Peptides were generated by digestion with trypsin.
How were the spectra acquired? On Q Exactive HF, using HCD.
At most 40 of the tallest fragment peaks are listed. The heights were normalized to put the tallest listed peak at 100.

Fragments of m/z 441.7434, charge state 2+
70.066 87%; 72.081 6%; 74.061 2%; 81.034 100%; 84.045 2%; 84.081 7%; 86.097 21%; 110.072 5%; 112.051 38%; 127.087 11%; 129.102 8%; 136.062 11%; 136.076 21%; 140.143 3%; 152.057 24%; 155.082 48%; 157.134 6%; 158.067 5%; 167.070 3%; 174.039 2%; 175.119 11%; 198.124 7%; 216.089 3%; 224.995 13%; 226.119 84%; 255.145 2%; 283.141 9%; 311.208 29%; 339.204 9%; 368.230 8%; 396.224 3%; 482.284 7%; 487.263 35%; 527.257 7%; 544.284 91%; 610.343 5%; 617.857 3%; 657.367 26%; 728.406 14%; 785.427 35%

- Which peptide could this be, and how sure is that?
  - PGAIGPGGTR | 99%

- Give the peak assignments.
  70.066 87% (Imm-P); 72.081 6% (?); 74.061 2% (Imm-T); 81.034 100% (?); 84.045 2% (?); 84.081 7% (?); 86.097 21% (Imm-L/I); 110.072 5% (?); 112.051 38% (?); 127.087 11% (a2); 129.102 8% (?); 136.062 11% (?); 136.076 21% (?); 140.143 3% (?); 152.057 24% (?); 155.082 48% (b2); 157.134 6% (?); 158.067 5% (?); 167.070 3% (?); 174.039 2% (?); 175.119 11% (y1); 198.124 7% (a3); 216.089 3% (?); 224.995 13% (?); 226.119 84% (b3); 255.145 2% (?); 283.141 9% (?); 311.208 29% (a4); 339.204 9% (b4); 368.230 8% (a5); 396.224 3% (b5); 482.284 7% (?); 487.263 35% (y5); 527.257 7% (y6-NH3); 544.284 91% (y6); 610.343 5% (?); 617.857 3% (?); 657.367 26% (y7); 728.406 14% (y8); 785.427 35% (y9)

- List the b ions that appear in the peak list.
  b2, b3, b4 and b5.

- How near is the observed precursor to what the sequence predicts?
  theoretical_mz=441.7432; error=+0.4 ppm.